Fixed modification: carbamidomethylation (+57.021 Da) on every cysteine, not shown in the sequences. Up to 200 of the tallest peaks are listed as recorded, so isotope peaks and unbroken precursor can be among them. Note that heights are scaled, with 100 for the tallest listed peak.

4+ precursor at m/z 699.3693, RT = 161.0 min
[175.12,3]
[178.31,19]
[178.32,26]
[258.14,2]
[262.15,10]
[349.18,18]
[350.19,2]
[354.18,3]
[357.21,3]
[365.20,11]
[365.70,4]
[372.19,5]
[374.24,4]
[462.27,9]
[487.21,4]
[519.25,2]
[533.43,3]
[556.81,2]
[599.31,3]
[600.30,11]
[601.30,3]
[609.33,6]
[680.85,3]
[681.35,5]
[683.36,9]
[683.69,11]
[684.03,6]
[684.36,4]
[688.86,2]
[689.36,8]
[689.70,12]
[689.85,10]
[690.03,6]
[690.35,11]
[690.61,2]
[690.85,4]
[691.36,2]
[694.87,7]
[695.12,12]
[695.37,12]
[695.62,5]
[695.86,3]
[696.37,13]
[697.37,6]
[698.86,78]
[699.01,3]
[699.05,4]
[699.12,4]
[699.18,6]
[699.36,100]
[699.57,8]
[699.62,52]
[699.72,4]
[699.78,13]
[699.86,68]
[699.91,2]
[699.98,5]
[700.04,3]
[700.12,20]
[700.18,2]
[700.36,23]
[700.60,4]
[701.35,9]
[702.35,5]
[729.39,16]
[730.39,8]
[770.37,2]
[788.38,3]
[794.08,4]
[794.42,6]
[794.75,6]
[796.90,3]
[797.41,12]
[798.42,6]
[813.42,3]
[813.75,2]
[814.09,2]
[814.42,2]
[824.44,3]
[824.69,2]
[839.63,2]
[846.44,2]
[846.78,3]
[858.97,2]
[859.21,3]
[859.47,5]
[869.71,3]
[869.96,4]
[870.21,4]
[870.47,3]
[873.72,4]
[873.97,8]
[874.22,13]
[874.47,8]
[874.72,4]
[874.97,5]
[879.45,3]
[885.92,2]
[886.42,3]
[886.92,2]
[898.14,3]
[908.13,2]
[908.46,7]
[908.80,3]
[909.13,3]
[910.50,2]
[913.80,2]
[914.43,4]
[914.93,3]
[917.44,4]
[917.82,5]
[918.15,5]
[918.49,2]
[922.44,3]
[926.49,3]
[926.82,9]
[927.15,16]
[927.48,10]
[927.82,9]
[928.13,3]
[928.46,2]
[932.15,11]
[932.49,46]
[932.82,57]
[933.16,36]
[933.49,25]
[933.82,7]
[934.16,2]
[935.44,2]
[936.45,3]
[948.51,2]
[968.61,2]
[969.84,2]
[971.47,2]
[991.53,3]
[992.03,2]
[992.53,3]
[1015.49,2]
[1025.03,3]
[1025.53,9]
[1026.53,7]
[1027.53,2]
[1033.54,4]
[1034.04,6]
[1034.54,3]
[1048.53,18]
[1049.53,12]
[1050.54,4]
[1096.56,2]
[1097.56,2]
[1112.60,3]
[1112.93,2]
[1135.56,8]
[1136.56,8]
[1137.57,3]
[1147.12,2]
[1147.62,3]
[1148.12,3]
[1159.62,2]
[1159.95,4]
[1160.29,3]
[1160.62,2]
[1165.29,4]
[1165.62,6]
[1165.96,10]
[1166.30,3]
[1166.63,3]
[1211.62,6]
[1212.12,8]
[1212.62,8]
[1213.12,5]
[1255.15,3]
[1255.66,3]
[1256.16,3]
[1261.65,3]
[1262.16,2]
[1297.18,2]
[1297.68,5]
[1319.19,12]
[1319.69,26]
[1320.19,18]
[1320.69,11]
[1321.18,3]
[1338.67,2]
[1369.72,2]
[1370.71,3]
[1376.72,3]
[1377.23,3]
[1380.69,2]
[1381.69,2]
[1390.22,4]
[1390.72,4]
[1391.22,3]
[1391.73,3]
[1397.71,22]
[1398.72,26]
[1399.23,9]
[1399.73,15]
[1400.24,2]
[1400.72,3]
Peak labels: 1319.69 -> c25²⁺ 13C, 1320.19 -> c25²⁺ 13C2, 729.39 -> y6, 695.37 -> precursor-NH3⁴⁺ 13C, 1319.19 -> c25²⁺, 695.12 -> precursor-NH3⁴⁺, 932.15 -> precursor³⁺, 1320.69 -> c25²⁺ 13C3, 365.20 -> y6²⁺, 730.39 -> y6 13C, 1212.12 -> z22²⁺ 13C, 1212.62 -> z22²⁺ 13C2, 694.87 -> precursor-H2O⁴⁺, 1211.62 -> z22²⁺, 1034.04 -> b20²⁺ 13C, 695.62 -> precursor-NH3⁴⁺ 13C2, 1213.12 -> z22²⁺ 13C3, 365.70 -> y6²⁺ 13C, 374.24 -> c4, 1033.54 -> b20²⁺, 1147.62 -> c22²⁺ 13C, 992.53 -> c19²⁺ 13C2, 357.21 -> b4, 991.53 -> c19²⁺, 1255.15 -> c24²⁺, 1034.54 -> b20²⁺ 13C2, 1255.66 -> c24²⁺ 13C, 813.42 -> y22³⁺, 1256.16 -> c24²⁺ 13C2, 175.12 -> y1, 695.86 -> precursor-NH3⁴⁺ 13C3, 846.78 -> y23³⁺ 13C, 1148.12 -> c22²⁺ 13C2, 886.42 -> z15²⁺ 13C, 1025.03 -> b20-NH3²⁺, 258.14 -> b3, 814.09 -> y22³⁺ 13C2, 814.42 -> y22³⁺ 13C3, 846.44 -> y23³⁺, 519.25 -> y4, 886.92 -> z15²⁺ 13C2, 1147.12 -> c22²⁺, 992.03 -> c19²⁺ 13C, 813.75 -> y22³⁺ 13C, 885.92 -> z15²⁺, 968.61 -> c10
Candidate peptides:
  SGLVLPALSLGLWHNFGDSTPIDTQR | high, 90%
Molecular formula: C126H196N34O38
Monoisotopic mass: 2793.4450 Da
Bonds covered: 9 of 25
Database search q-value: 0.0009
Stretches of unproven order: S1-L3, L5-L10, L12-S19, P21-I22, D23-T24

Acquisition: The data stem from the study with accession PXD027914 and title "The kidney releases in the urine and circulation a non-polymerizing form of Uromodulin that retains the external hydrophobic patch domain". Experimental condition: organism: Homo sapiens; method: Orbitrap Fusion Lumos, trypsin digest, EThcD. Protease used: trypsin. Ion dissociation was performed by EThcD.